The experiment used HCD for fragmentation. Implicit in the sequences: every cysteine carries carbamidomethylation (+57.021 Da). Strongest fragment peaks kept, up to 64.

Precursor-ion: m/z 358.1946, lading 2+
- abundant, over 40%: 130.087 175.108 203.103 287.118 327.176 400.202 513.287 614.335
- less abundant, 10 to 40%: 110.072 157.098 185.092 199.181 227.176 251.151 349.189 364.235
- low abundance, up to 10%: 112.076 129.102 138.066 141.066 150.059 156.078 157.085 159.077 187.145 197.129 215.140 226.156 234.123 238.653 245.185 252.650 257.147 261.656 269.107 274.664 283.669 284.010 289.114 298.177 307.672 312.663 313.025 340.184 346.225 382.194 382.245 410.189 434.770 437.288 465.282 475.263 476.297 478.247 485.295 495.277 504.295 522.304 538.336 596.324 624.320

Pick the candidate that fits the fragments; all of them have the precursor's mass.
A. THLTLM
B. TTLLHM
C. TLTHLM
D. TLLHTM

B
The b and y ions that match come to 4 for A, 9 for B, 6 for C and 6 for D.

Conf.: 98%
Identified fragments: 110.07 (imm(H)) | 150.06 (y1) | 175.11 (a2) | 185.09 (b2-18) | 187.15 (internal TL-28) | 197.13 (internal TL-18) | 199.18 (internal LL-28) | 203.10 (b2) | 215.14 (internal TL) | 227.18 (internal LL) | 251.15 (internal LH) | 257.15 (y4(2+)) | 269.11 (y2-18) | 274.66 (b5-18(2+)) | 283.67 (b5(2+)) | 287.12 (y2) | 298.18 (b3-18) | 307.67 (y5(2+)) | 349.19 (p-18(2+)) | 364.24 (internal LLH) | 382.19 (y3-18) | 400.20 (y3) | 465.28 (internal TLLH) | 495.28 (y4-18) | 513.29 (y4) | 596.32 (y5-18) | 614.34 (y5)